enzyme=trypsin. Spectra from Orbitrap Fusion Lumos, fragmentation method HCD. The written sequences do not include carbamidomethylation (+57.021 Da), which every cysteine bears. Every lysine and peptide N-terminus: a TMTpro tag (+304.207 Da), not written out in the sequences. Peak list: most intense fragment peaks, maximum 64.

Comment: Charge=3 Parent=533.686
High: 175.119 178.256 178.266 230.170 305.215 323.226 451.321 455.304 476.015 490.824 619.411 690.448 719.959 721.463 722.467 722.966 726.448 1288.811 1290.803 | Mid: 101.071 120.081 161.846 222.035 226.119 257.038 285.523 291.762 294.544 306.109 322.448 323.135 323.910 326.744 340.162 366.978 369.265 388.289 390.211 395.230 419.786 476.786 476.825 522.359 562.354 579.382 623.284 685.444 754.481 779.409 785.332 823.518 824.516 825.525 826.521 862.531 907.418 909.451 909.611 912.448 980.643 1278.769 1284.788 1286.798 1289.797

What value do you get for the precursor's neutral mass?
Neutral mass: 1598.036 Da; formula: (m/z − 1.00728) × 3.

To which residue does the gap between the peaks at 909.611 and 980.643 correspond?
Here the gap is 71.032, a match for alanine (A) with its residue mass of 71.037.

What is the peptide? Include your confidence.
ATKAPAK
Reliability: 0.90
Other contenders: none found

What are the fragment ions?
305.215 is whole tag | 451.321 is y(1) | 455.304 is b(3)^2 | 490.824 is b(4)^2 | 522.359 is y(2) | 619.411 is y(3) | 690.448 is y(4) | 909.611 is b(3) | 980.643 is b(4)

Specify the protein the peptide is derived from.
Arginine/serine-rich protein PNISR (Pnisr, A2AJT4), residues 365 to 371.

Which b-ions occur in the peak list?
b3 and b4.

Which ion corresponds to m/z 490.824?
The peak at m/z 490.824 is the ion b(4)^2, which here means the first 4 residues (ATKA), charge 2+.